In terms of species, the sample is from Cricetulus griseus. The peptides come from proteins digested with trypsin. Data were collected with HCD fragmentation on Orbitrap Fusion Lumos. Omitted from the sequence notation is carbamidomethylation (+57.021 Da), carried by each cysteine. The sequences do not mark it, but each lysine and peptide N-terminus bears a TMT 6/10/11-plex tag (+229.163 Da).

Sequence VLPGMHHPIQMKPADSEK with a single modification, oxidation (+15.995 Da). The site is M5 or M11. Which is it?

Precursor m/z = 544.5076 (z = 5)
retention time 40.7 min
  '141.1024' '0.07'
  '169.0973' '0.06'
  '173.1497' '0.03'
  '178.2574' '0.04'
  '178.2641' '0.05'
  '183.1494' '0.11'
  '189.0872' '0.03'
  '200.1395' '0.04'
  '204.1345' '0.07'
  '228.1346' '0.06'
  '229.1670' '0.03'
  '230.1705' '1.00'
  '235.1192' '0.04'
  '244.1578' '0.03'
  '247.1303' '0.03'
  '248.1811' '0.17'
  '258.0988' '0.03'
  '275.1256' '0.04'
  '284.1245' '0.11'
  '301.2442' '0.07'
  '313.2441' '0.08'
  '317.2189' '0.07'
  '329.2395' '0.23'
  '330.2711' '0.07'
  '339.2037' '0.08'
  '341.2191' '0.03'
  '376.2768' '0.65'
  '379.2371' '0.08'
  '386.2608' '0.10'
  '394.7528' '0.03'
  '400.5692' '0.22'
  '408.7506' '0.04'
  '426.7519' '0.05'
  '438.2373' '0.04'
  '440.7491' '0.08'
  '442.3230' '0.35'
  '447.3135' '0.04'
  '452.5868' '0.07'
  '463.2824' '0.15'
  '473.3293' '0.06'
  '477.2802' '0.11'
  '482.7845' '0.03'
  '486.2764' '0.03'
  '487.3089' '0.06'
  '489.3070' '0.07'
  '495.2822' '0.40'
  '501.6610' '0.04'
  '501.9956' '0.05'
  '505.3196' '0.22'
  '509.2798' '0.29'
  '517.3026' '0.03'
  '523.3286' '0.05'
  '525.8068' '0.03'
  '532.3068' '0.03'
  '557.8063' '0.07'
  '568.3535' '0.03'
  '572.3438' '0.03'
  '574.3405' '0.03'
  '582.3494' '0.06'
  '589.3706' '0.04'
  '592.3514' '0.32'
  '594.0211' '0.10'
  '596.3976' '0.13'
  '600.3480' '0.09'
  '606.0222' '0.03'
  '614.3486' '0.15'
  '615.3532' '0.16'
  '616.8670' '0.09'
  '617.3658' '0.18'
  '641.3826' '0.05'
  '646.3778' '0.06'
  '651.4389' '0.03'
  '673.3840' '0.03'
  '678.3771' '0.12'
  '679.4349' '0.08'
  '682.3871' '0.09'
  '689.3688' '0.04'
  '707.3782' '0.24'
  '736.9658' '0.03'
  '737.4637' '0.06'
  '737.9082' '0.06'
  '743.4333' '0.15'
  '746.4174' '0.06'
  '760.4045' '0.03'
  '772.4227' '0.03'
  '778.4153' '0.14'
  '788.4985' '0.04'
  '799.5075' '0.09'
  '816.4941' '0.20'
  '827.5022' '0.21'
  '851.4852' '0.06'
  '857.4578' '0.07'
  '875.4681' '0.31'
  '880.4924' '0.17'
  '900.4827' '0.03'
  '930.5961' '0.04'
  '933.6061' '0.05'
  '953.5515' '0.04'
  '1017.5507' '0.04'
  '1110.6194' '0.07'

M5, not M11, is consistent with b(7)^2 at 509.2798, b(9)^2 at 614.3486 and b(6) at 880.4924. Answer: M5 (VLPGM[Oxidation]HHPIQMKPADSEK).

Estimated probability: 99%
Annotated peaks: 141.1024 internal-PA-CO, 169.0973 internal-PA, 230.1705 whole tag, 235.1192 internal-HP, 244.1578 y(2)-H2O^2, 247.1303 internal-HH-CO, 275.1256 internal-HH, 284.1245 internal-PAD, 301.2442 a(1), 329.2395 b(1), 339.2037 internal-PIQ, 376.2768 y(1), 438.2373 y(6)^2, 440.7491 b(6)^2, 442.3230 b(2), 452.5868 b(10)^3, 487.3089 y(2)-H2O, 489.3070 internal-MK, 505.3196 y(2), 509.2798 b(7)^2, 557.8063 b(8)^2, 574.3405 y(3)-H2O, 592.3514 y(3), 596.3976 b(4), 614.3486 b(9)^2, 615.3532 b(12)^3, 616.8670 y(7)^2, 617.3658 internal-QMK, 641.3826 internal-KPAD, 673.3840 y(8)-H2O^2, 678.3771 b(10)^2, 679.4349 b(5)-CH4SO, 682.3871 y(8)^2, 689.3688 y(4)-H2O, 707.3782 y(4), 737.9082 y(9)-NH3^2, 743.4333 b(5), 746.4174 y(9)^2, 760.4045 y(5)-H2O, 778.4153 y(5), 816.4941 b(6)-CH4SO, 827.5022 internal-PIQMK, 851.4852 y(11)^2, 857.4578 y(6)-H2O, 875.4681 y(6), 880.4924 b(6), 953.5515 b(7)-CH4SO, 1017.5507 b(7)